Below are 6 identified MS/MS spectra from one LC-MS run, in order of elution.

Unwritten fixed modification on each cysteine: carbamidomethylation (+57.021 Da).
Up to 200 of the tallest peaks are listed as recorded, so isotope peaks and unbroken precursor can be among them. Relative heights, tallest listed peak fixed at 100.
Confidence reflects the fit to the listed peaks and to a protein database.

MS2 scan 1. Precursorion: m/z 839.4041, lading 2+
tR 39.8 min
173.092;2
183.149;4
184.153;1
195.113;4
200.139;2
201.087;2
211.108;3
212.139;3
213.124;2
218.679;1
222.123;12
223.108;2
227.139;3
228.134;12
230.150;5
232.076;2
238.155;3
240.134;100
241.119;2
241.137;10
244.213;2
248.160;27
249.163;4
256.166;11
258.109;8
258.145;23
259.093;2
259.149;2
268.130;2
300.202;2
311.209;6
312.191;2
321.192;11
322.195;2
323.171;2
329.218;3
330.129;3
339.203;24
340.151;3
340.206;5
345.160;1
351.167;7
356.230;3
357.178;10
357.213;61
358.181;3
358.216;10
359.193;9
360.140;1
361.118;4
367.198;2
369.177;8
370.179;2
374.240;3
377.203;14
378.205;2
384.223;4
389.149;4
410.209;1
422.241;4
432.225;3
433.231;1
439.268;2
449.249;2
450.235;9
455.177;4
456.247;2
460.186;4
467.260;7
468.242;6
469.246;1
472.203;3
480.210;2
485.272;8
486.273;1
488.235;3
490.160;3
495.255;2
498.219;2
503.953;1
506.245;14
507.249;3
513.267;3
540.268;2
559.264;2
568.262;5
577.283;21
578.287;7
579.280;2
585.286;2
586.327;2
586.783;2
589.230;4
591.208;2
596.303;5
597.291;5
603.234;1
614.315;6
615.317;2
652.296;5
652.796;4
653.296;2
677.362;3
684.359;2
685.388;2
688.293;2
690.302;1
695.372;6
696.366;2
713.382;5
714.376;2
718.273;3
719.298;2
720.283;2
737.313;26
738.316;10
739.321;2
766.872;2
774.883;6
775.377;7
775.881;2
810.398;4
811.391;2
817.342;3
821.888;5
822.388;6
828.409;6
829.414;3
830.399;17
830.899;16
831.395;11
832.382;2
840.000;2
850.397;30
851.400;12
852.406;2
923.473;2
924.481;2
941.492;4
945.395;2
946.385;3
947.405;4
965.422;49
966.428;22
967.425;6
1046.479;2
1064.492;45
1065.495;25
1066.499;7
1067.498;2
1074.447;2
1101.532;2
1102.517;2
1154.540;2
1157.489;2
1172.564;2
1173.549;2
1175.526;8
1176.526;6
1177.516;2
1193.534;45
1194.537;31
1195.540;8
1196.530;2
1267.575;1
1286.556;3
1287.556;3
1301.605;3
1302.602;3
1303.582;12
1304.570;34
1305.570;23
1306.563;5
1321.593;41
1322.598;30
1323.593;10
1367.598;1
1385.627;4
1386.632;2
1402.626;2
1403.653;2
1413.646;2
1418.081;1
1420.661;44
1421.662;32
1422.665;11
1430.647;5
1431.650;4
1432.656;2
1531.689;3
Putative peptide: EKVQEVDLCAEETK - 99%
Theoretical neutral mass: 1676.7927 Da
Peak identities: 173.092 [AE-28 internal], 200.139 [VQ-28 internal], 201.087 [AE internal], 228.134 [VQ internal], 230.150 [a2], 232.076 [CA internal], 240.134 [b2-18], 241.119 [b2-17], 241.137 [b2-18 isotope], 248.160 [y2], 249.163 [y2 isotope], 258.109 [QE internal], 258.145 [b2], 259.093 [EE internal], 259.149 [b2 isotope], 329.218 [a3], 330.129 [AEE internal], 339.203 [b3-18], 340.206 [b3-18 isotope], 345.160 [LCA internal], 356.230 [KVQ internal], 357.178 [VQE internal], 357.213 [b3], 358.181 [VQE internal isotope], 358.216 [b3 isotope], 359.193 [y3-18], 360.140 [EET internal], 361.118 [CAE internal], 377.203 [y3], 378.205 [y3 isotope], 389.149 [DLC internal], 456.247 [VQEV internal], 460.186 [DLCA internal], 467.260 [b4-18], 468.242 [b4-17], 469.246 [b4-17 isotope], 472.203 [QEVD internal], 485.272 [b4], 486.273 [b4 isotope], 488.235 [y4-18], 490.160 [CAEE internal], 506.245 [y4], 507.249 [y4 isotope], 577.283 [y5], 578.287 [y5 isotope], 586.783 [b10(2+)], 596.303 [b5-18], 597.291 [b5-17], 614.315 [b5], 615.317 [b5 isotope], 652.296 [y11-18(2+)], 652.796 [y11-18(2+) isotope], 653.296 [y11-18(2+) 2nd isotope], 685.388 [a6], 695.372 [b6-18], 713.382 [b6], 719.298 [y6-18], 720.283 [y6-17], 737.313 [y6], 738.316 [y6 isotope], 739.321 [y6 2nd isotope], 774.883 [y13(2+)], 810.398 [b7-18], 828.409 [b7], 829.414 [b7 isotope], 830.399 [p-18(2+)], 830.899 [p-18(2+) isotope], 831.395 [p-18(2+) 2nd isotope], 832.382 [y7-18], 850.397 [y7], 851.400 [y7 isotope], 852.406 [y7 2nd isotope], 941.492 [b8], 947.405 [y8-18], 965.422 [y8], 966.428 [y8 isotope], 967.425 [y8 2nd isotope], 1046.479 [y9-18], 1064.492 [y9], 1065.495 [y9 isotope], 1066.499 [y9 2nd isotope], 1067.498 [y9 3rd isotope], 1101.532 [b9], 1154.540 [b10-18], 1172.564 [b10], 1175.526 [y10-18], 1176.526 [y10-18 isotope], 1193.534 [y10], 1194.537 [y10 isotope], 1195.540 [y10 2nd isotope], 1301.605 [b11], 1302.602 [b11 isotope], 1303.582 [y11-18], 1304.570 [y11-17], 1305.570 [y11-17 isotope], 1306.563 [y11-17 2nd isotope], 1321.593 [y11], 1322.598 [y11 isotope], 1323.593 [y11 2nd isotope], 1420.661 [y12], 1421.662 [y12 isotope], 1422.665 [y12 2nd isotope], 1430.647 [b12], 1431.650 [b12 isotope], 1432.656 [b12 2nd isotope], 1531.689 [b13]

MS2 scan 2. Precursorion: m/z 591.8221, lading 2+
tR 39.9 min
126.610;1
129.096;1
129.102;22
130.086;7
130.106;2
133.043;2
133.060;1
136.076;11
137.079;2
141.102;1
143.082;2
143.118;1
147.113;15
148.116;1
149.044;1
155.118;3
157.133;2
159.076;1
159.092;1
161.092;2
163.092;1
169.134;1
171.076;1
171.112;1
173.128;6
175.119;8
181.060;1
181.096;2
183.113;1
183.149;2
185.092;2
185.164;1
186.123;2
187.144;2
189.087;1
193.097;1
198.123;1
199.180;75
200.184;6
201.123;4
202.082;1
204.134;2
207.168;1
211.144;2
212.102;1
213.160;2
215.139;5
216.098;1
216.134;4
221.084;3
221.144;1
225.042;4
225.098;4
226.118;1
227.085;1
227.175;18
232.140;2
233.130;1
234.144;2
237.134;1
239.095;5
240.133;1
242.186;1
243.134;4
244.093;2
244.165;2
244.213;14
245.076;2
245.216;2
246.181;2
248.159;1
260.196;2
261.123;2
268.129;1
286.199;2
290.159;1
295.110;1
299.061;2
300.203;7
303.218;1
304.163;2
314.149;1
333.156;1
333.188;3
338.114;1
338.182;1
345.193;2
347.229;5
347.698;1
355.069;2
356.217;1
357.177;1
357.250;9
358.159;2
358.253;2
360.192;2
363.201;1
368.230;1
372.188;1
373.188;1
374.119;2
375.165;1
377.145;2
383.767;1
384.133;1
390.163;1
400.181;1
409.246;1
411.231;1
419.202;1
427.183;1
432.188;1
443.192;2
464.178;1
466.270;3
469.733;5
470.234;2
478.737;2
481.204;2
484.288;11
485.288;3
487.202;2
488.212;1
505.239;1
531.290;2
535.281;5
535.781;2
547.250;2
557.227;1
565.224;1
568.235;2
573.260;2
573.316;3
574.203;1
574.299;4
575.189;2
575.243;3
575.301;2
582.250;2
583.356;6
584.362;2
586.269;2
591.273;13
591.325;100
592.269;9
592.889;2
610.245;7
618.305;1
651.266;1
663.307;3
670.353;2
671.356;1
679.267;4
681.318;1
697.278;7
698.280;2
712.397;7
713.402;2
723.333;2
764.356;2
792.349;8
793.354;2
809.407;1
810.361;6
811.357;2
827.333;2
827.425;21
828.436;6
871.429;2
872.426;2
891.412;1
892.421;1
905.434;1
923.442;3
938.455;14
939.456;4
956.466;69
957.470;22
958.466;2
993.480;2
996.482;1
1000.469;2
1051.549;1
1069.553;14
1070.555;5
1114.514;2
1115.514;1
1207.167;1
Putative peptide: IIEDEVHSLK - 99%
Theoretical neutral mass: 1181.6292 Da
Organism: Entamoeba histolytica
Peak identities: 129.102 [y1-18], 130.086 [y1-17], 130.106 [y1-18 isotope], 147.113 [y1], 148.116 [y1 isotope], 173.128 [SL-28 internal], 183.113 [SL-18 internal], 199.180 [a2], 200.184 [a2 isotope], 201.123 [SL internal], 215.139 [IE-28 internal], 225.098 [HS internal], 227.175 [b2], 237.134 [VH internal], 242.186 [y2-18], 243.134 [IE internal], 245.076 [ED internal], 260.196 [y2], 338.182 [HSL internal], 347.229 [y3], 347.698 [y6-18(2+)], 356.217 [b3], 358.159 [IED internal], 374.119 [EDE internal], 469.733 [y8-18(2+)], 470.234 [y8-18(2+) isotope], 478.737 [y8(2+)], 481.204 [DEVH internal], 484.288 [y4], 485.288 [y4 isotope], 487.202 [IEDE internal], 535.281 [y9(2+)], 535.781 [y9(2+) isotope], 583.356 [y5], 584.362 [y5 isotope], 712.397 [y6], 713.402 [y6 isotope], 809.407 [y7-18], 827.425 [y7], 905.434 [b8-18], 923.442 [b8], 938.455 [y8-18], 939.456 [y8-18 isotope], 956.466 [y8], 957.470 [y8 isotope], 958.466 [y8 2nd isotope], 1051.549 [y9-18], 1069.553 [y9], 1070.555 [y9 isotope]

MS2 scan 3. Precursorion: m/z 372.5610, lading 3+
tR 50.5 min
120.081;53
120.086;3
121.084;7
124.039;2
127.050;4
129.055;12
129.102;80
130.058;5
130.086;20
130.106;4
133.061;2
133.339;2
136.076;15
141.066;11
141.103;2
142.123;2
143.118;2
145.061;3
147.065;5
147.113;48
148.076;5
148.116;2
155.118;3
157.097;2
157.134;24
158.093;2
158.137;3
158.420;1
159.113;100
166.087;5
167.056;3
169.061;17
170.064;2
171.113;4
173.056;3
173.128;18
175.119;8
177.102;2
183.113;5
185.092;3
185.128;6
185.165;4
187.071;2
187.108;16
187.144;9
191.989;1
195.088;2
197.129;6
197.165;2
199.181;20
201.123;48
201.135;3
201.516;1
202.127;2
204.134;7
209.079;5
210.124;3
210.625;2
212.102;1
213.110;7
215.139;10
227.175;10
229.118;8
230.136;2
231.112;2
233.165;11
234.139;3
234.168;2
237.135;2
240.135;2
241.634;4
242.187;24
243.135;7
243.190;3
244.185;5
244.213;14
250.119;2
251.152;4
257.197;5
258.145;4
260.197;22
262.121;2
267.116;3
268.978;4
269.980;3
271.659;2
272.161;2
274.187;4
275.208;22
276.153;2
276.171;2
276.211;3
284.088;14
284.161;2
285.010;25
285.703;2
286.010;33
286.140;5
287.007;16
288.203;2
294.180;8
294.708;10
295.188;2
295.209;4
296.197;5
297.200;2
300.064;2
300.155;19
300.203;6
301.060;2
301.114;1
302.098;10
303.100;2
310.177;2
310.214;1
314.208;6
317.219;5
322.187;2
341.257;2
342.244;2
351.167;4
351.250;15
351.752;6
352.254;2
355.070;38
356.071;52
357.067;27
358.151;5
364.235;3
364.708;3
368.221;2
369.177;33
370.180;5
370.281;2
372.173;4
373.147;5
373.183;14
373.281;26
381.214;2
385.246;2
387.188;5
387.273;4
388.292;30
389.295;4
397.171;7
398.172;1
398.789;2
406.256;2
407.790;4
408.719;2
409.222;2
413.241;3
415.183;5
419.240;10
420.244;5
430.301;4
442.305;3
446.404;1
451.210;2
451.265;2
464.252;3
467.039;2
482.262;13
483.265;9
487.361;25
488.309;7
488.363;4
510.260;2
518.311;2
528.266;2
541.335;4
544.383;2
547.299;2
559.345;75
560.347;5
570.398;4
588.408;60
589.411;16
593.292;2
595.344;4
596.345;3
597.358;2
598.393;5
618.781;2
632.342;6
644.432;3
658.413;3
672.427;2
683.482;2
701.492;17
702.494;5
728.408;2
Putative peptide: EGDIITVLKK - 99%
Theoretical neutral mass: 1114.6598 Da
Organism: Entamoeba histolytica
Peak identities: 129.102 [y1-18], 130.086 [y1-17], 130.106 [y1-18 isotope], 147.113 [y1], 148.116 [y1 isotope], 169.061 [b2-18], 170.064 [b2-18 isotope], 187.071 [b2], 244.185 [y4(2+)], 257.197 [y2-18], 275.208 [y2], 276.211 [y2 isotope], 284.088 [b3-18], 285.703 [y5-18(2+)], 286.140 [GDI internal], 294.708 [y5(2+)], 295.209 [y5(2+) isotope], 296.197 [ITV-18 internal], 297.200 [ITV-18 internal isotope], 302.098 [b3], 303.100 [b3 isotope], 314.208 [ITV internal], 341.257 [VLK internal], 342.244 [y6-18(2+)], 351.250 [y6(2+)], 351.752 [y6(2+) isotope], 352.254 [y6(2+) 2nd isotope], 370.281 [y3-18], 387.188 [a4], 388.292 [y3], 389.295 [y3 isotope], 397.171 [b4-18], 398.172 [b4-18 isotope], 398.789 [y7-18(2+)], 407.790 [y7(2+)], 415.183 [b4], 442.305 [TVLK internal], 487.361 [y4], 488.363 [y4 isotope], 510.260 [b5-18], 528.266 [b5], 570.398 [y5-18], 588.408 [y5], 589.411 [y5 isotope], 683.482 [y6-18], 701.492 [y6], 702.494 [y6 isotope]

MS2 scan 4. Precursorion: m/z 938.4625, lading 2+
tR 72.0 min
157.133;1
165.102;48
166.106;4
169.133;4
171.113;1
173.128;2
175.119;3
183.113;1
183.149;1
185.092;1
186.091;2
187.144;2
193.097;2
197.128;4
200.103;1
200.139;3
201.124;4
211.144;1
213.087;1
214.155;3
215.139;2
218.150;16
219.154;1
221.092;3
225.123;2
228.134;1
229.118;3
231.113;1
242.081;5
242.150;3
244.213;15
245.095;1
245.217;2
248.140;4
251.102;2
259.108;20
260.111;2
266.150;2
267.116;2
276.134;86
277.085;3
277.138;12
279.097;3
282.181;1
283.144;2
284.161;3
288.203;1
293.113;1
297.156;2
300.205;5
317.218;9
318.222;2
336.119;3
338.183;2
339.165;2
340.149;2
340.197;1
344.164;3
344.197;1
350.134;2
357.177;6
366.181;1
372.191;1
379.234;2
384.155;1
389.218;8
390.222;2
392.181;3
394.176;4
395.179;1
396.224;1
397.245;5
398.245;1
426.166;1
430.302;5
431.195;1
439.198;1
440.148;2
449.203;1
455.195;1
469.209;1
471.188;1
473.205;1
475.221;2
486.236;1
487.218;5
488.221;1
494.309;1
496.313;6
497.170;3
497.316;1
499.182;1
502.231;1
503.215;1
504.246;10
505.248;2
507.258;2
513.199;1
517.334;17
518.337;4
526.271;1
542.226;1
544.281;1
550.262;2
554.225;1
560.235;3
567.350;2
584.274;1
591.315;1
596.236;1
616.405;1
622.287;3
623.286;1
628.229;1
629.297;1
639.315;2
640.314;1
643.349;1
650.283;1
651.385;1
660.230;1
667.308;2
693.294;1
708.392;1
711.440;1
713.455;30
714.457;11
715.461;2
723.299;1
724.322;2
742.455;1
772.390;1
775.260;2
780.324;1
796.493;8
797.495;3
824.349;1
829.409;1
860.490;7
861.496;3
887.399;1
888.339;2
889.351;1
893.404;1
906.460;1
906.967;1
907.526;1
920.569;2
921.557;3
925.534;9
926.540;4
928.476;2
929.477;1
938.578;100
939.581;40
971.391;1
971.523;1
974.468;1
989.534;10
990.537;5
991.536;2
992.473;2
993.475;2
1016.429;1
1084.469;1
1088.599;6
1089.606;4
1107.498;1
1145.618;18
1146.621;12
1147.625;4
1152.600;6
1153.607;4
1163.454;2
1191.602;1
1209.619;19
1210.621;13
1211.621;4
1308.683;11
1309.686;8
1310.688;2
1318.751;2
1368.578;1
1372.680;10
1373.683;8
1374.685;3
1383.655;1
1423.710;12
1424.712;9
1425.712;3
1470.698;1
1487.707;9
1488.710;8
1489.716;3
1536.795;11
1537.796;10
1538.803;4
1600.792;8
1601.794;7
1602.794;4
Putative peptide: FQLDYGYEM[Oxidation]PVSLVAK - 99%
Theoretical neutral mass: 1874.9124 Da
Organism: Entamoeba histolytica
Peak identities: 169.133 [PV-28 internal], 171.113 [VA internal], 193.097 [YG-28 internal], 197.128 [PV internal], 200.139 [y2-18], 201.124 [y2-17], 214.155 [QL-28 internal], 218.150 [y2], 219.154 [y2 isotope], 221.092 [YG internal], 229.118 [LD internal], 242.150 [QL internal], 245.095 [M[Oxidation]P internal], 248.140 [a2], 251.102 [DY-28 internal], 259.108 [b2-17], 260.111 [b2-17 isotope], 266.150 [PVS-18 internal], 276.134 [b2], 277.085 [EM[Oxidation] internal], 277.138 [b2 isotope], 279.097 [DY internal], 284.161 [PVS internal], 293.113 [YE internal], 317.218 [y3], 318.222 [y3 isotope], 336.119 [DYG internal], 344.164 [M[Oxidation]PV internal], 350.134 [GYE internal], 357.177 [QLD internal], 372.191 [b3-17], 384.155 [YGY internal], 389.218 [b3], 390.222 [b3 isotope], 392.181 [LDY internal], 397.245 [PVSL internal], 398.245 [PVSL internal isotope], 430.302 [y4], 431.195 [M[Oxidation]PVS internal], 440.148 [YEM[Oxidation] internal], 449.203 [LDYG internal], 473.205 [EM[Oxidation]PV internal], 486.236 [b4-18], 487.218 [b4-17], 488.221 [b4-17 isotope], 496.313 [PVSLV internal], 497.170 [GYEM[Oxidation] internal], 497.316 [PVSLV internal isotope], 499.182 [DYGY internal], 504.246 [b4], 505.248 [b4 isotope], 513.199 [YGYE internal], 517.334 [y5], 518.337 [y5 isotope], 567.350 [PVSLVA internal], 616.405 [y6], 639.315 [a5], 640.314 [a5 isotope], 650.283 [b5-17], 667.308 [b5], 713.455 [y7], 714.457 [y7 isotope], 715.461 [y7 2nd isotope], 796.493 [y8-64], 797.495 [y8-64 isotope], 860.490 [y8], 861.496 [y8 isotope], 887.399 [b7], 906.460 [p-64(2+)], 906.967 [p-64(2+) isotope], 925.534 [y9-64], 926.540 [y9-64 isotope], 971.523 [y9-18], 989.534 [y9], 990.537 [y9 isotope], 991.536 [y9 2nd isotope], 1016.429 [b8], 1088.599 [y10-64], 1089.606 [y10-64 isotope], 1145.618 [y11-64], 1146.621 [y11-64 isotope], 1147.625 [y11-64 2nd isotope], 1152.600 [y10], 1153.607 [y10 isotope], 1191.602 [y11-18], 1209.619 [y11], 1210.621 [y11 isotope], 1211.621 [y11 2nd isotope], 1308.683 [y12-64], 1309.686 [y12-64 isotope], 1310.688 [y12-64 2nd isotope], 1372.680 [y12], 1373.683 [y12 isotope], 1374.685 [y12 2nd isotope], 1423.710 [y13-64], 1424.712 [y13-64 isotope], 1425.712 [y13-64 2nd isotope], 1487.707 [y13], 1488.710 [y13 isotope], 1489.716 [y13 2nd isotope], 1536.795 [y14-64], 1537.796 [y14-64 isotope], 1538.803 [y14-64 2nd isotope], 1600.792 [y14], 1601.794 [y14 isotope], 1602.794 [y14 2nd isotope]

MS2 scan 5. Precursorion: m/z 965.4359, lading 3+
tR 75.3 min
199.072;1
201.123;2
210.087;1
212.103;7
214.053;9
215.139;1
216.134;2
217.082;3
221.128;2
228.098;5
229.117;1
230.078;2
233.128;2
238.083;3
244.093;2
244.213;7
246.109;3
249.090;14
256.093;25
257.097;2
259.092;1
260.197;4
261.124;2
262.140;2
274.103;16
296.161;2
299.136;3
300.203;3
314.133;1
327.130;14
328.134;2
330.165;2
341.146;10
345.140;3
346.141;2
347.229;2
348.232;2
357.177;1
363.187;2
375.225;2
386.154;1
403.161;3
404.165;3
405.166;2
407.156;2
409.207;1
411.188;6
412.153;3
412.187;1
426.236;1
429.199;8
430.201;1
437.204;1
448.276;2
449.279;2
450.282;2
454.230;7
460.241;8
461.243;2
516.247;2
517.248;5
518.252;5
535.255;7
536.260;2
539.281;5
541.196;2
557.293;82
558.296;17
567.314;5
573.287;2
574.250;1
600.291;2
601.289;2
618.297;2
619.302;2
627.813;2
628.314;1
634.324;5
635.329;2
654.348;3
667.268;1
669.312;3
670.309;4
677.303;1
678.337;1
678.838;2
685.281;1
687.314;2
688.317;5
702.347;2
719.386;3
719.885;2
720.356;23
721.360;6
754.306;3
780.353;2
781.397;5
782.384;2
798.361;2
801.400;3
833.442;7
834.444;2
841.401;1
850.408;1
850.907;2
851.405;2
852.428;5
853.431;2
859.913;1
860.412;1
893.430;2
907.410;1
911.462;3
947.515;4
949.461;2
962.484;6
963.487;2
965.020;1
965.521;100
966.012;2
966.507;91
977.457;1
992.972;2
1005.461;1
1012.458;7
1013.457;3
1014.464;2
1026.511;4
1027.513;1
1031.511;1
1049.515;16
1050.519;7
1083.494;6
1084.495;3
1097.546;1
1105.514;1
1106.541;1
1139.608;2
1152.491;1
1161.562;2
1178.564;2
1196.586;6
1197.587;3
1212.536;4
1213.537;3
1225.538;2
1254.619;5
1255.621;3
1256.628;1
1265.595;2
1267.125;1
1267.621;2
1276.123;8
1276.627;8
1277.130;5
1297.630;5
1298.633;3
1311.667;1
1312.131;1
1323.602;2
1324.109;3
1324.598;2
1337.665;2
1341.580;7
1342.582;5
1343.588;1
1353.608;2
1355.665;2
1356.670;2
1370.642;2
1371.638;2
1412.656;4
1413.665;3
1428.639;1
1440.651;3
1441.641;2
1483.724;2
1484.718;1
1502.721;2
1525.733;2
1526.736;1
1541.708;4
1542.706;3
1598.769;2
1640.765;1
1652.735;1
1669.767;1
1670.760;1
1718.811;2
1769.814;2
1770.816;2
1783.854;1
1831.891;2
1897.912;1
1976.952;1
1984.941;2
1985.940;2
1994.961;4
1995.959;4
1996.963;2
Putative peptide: TM[Oxidation]YENVDDKLQTVEEACAFVCDIK - 99%
Theoretical neutral mass: 2893.2820 Da
Organism: Entamoeba histolytica
Peak identities: 249.090 [b2], 260.197 [y2], 375.225 [y3], 412.153 [b3], 517.248 [y4-18], 535.255 [y4], 536.260 [y4 isotope], 541.196 [b4], 634.324 [y5], 635.329 [y5 isotope], 677.303 [b11(2+)], 754.306 [b6], 781.397 [y6], 852.428 [y7], 853.431 [y7 isotope], 1012.458 [y8], 1013.457 [y8 isotope], 1014.464 [y8 2nd isotope], 1083.494 [y9], 1084.495 [y9 isotope], 1212.536 [y10], 1213.537 [y10 isotope], 1225.538 [b10], 1323.602 [y22(2+)], 1324.109 [y22(2+) isotope], 1341.580 [y11], 1342.582 [y11 isotope], 1343.588 [y11 2nd isotope], 1353.608 [b11], 1440.651 [y12], 1541.708 [y13], 1542.706 [y13 isotope], 1652.735 [y14-17], 1669.767 [y14], 1670.760 [y14 isotope]
Further peaks fit a co-eluting peptide: DGTAPNELLSKEDLDTFSEIYPPTDK [z=3] - 262.140 [y2], 274.103 [b3], 345.140 [b4], 363.187 [y3], 460.241 [y4], 557.293 [y5], 685.281 [b7], 720.356 [y6], 798.361 [b8], 833.442 [y7], 962.484 [y8], 1049.515 [y9], 1196.586 [y10], 1255.621 [b12], 1297.630 [y11], 1370.642 [b13], 1412.656 [y12], 1483.724 [b14], 1525.733 [y13], 1640.765 [y14], 1769.814 [y15], 1897.912 [y16], 1984.941 [y17]

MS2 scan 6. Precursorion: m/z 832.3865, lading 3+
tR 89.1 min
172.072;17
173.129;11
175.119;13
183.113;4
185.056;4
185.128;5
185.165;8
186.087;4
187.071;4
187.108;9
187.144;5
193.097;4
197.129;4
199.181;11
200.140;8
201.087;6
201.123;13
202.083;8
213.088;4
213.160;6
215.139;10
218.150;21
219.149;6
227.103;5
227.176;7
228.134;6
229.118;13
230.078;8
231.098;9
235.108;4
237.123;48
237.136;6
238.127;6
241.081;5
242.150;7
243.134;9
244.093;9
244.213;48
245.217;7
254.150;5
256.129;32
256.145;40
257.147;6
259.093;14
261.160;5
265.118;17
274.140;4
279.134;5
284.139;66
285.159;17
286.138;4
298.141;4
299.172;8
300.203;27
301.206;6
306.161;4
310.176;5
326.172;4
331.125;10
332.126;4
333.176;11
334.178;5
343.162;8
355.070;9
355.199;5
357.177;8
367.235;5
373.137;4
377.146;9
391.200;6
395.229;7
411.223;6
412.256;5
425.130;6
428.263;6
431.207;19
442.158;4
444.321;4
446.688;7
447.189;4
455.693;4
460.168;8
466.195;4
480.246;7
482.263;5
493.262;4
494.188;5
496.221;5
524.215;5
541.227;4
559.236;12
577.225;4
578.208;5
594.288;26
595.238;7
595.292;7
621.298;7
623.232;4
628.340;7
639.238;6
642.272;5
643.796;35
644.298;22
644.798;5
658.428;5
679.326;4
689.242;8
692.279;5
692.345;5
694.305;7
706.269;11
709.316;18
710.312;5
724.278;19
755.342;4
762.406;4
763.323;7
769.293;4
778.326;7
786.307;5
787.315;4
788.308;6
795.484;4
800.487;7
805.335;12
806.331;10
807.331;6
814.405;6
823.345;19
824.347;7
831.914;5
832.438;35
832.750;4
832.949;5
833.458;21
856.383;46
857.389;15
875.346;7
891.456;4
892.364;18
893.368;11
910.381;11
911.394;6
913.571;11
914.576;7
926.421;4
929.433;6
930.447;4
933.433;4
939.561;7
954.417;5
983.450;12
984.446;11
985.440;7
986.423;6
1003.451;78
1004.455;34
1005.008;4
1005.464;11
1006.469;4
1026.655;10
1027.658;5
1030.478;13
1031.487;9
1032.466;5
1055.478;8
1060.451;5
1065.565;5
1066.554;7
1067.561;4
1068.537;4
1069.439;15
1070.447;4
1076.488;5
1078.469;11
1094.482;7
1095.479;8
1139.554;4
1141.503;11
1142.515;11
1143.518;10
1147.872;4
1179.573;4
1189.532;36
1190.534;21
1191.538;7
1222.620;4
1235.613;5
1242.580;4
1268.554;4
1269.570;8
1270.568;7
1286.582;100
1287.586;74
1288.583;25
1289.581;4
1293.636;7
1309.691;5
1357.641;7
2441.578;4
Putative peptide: TYSNEEVSVSIPWFFDNFDAK - 99%
Theoretical neutral mass: 2494.1329 Da
Organism: Entamoeba histolytica
Peak identities: 187.071 [DA internal], 187.108 [VS internal], 200.140 [y2-18], 201.123 [y2-17], 202.083 [SN internal], 218.150 [y2], 229.118 [EV internal], 230.078 [DN internal], 231.098 [EE-28 internal], 237.123 [a2], 238.127 [a2 isotope], 241.081 [EE-18 internal], 244.093 [NE internal], 256.129 [SVS-18 internal], 256.145 [PW-28 internal], 257.147 [PW-28 internal isotope], 259.093 [EE internal], 265.118 [b2], 274.140 [SVS internal], 284.139 [PW internal], 331.125 [SNE internal], 332.126 [SNE internal isotope], 333.176 [y3], 334.178 [y3 isotope], 373.137 [NEE internal], 377.146 [FDN internal], 431.207 [PWF internal], 460.168 [SNEE internal], 466.195 [b4], 480.246 [y4], 494.188 [YSNE internal], 524.215 [FFDN internal], 577.225 [b5-18], 578.208 [b5-17], 594.288 [y5], 595.238 [b5], 595.292 [y5 isotope], 643.796 [y10(2+)], 644.298 [y10(2+) isotope], 644.798 [y10(2+) 2nd isotope], 706.269 [b6-18], 709.316 [y6], 724.278 [b6], 805.335 [b7-18], 823.345 [b7], 824.347 [b7 isotope], 856.383 [y7], 857.389 [y7 isotope], 892.364 [b8-18], 893.368 [b8-18 isotope], 910.381 [b8], 986.423 [y8-17], 1003.451 [y8], 1004.455 [y8 isotope], 1005.464 [y8 2nd isotope], 1006.469 [y8 3rd isotope], 1078.469 [b10-18], 1189.532 [y9], 1190.534 [y9 isotope], 1191.538 [y9 2nd isotope], 1286.582 [y10], 1287.586 [y10 isotope], 1288.583 [y10 2nd isotope], 1289.581 [y10 3rd isotope]
Further peaks fit a co-eluting peptide: QAVIIGYFSDASVSAGQNSDATYK [z=3] - 299.172 [b3], 310.176 [y2], 411.223 [y3], 412.256 [b4], 482.263 [y4], 926.421 [y8]

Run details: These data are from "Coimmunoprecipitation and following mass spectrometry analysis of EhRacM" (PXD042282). Source species: Entamoeba histolytica HM-1:IMSS. Experimental condition: strain: HM-1:IMSS; material: trophozoites; genotype: empty vector (pEhEx-HA mock); treatment: DSP crosslinking; medium: BIS medium; extract: anti-HA co-immunoprecipitation eluate. Proteolysis was carried out with trypsin. Spectra from Orbitrap Fusion Lumos.